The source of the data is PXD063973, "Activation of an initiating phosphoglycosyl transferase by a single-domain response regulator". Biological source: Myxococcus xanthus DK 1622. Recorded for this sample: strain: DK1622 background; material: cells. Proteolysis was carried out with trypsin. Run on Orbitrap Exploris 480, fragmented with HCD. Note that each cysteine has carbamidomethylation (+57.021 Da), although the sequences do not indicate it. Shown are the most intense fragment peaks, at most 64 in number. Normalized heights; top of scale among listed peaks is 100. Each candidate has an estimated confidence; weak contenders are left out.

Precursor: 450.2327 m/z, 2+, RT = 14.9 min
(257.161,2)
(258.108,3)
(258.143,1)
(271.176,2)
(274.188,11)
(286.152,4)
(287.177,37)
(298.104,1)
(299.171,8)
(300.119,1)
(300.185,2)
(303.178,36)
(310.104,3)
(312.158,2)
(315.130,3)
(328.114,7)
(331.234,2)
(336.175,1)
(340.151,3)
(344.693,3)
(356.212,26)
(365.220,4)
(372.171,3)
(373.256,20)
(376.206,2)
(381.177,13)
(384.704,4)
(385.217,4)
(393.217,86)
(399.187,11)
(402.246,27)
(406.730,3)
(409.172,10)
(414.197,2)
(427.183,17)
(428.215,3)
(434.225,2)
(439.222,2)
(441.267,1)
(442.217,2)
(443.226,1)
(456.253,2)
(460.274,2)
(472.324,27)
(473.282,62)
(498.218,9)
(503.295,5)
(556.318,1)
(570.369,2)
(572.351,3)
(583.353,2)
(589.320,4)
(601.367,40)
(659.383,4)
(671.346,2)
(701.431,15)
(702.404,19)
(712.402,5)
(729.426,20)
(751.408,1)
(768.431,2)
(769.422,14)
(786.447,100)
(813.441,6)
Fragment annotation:
mz,ion
303.178,y3 +AGR
402.246,y4 +V
473.282,y5 +A
572.351,y6 +V
659.383,y7 +S
328.114,b3 +(pyro)-QES
427.183,b4 +V
498.218,b5 +A
286.152,y3-NH3
385.217,y4-NH3
456.253,y5-NH3
310.104,b3-H2O
409.172,b4-H2O
300.119,a3
399.187,a4
258.143,internal-SVA
299.171,internal-AVAG
ID: (pyro)-QESVAVAGR (confidence 99%)
Modifications: cyclisation to pyroglutamate on the N-terminus
Error: +0.0 ppm
Backbone bonds with an ion: 5 of 8
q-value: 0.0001
Protein: Myo-inositol-1-phosphate synthase (MXAN_0452, Q1DF51)
Organism: Myxococcus xanthus